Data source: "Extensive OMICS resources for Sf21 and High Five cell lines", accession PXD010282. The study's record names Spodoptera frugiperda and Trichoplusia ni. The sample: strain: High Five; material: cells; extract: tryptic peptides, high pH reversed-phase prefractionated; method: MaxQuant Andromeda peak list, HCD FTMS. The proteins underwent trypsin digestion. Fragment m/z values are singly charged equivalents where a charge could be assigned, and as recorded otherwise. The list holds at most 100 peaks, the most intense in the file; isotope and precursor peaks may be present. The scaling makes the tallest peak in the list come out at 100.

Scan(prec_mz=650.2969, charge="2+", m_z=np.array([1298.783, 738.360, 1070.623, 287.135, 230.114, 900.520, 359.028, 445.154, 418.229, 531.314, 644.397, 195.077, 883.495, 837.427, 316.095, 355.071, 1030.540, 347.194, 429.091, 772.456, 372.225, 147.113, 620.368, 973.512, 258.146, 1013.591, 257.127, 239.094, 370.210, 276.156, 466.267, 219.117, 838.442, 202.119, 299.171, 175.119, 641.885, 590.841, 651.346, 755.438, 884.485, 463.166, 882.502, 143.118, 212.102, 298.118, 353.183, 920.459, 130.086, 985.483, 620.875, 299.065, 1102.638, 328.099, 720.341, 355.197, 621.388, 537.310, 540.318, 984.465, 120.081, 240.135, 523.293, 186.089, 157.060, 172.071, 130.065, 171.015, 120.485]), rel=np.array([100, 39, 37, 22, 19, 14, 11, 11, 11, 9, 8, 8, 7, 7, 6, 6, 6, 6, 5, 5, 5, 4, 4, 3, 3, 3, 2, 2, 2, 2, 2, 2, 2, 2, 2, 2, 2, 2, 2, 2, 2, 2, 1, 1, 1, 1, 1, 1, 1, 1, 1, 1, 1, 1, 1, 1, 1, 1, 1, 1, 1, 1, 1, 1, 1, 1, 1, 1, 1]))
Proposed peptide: EWM[+15.9949]VPTFMSR
Chance of being right: 0.90
Modified residues: oxidation on M3; Calculated mass: 1298.5788 Da; Precursor error: +0.4 ppm; Protein: Gamma-tubulin complex component 3 homolog isoform X1 (LOC113492718, A0A7E5VCX4); Organism: Trichoplusia ni; Stretches of unproven order: E1-W2, P5-S9
Ion assignments:
imm. F	120.081
y1	175.119
b2-H2O	298.118
b3-H2O	445.154
b3	463.166
y6	738.360
y7	837.427
y8	984.465